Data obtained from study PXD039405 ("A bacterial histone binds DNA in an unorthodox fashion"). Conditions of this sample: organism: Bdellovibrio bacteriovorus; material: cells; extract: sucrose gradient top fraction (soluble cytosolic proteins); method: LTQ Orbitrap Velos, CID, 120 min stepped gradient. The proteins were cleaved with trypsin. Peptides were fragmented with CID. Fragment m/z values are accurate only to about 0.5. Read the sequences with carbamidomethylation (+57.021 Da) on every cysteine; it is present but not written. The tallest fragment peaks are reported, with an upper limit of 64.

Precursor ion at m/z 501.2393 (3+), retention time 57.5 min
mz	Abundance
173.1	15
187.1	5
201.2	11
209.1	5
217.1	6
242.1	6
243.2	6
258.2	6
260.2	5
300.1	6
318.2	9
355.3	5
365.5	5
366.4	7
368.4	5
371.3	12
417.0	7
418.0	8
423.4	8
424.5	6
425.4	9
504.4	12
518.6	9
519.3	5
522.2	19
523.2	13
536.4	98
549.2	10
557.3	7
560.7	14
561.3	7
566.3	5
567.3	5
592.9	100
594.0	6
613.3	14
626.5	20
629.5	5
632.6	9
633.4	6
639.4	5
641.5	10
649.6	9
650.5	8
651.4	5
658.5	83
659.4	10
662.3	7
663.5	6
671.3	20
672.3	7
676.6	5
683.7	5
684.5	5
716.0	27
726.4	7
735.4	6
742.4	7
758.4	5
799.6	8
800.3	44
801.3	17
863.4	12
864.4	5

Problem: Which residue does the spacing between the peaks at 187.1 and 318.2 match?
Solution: Between the peaks lies a gap of 131.1, matching methionine (M), for which the residue mass is 131.0.

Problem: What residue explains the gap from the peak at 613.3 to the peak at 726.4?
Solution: It works out to 113.1, which fits leucine or isoleucine (L/I) (residue mass 113.1).

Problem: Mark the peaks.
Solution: 613.3: y4+, 726.4: y5+ +L, 863.4: y6+ +H, 536.4: y8++ +AH, 592.9: y9++ +L, 658.5: y10++ +M, 716.0: y11++ +D, 187.1: b2+ +AD, 318.2: b3+ +M, 639.4: b6+ +LAH, 518.6: b9++ +HLM(ox), 300.1: b3-H2O+, 864.4: y6+ isotope

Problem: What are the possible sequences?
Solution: ADMLAHHLM(ox)QYR
Estimated confidence: 99%
Lower-ranked matches: none found

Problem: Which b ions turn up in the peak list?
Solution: b2, b3, b6 and b9.

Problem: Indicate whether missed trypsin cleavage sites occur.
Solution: There are none.

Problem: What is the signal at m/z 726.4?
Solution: The peak at m/z 726.4 belongs to y5+, i.e. the last 5 residues (LMQYR), charge 1+.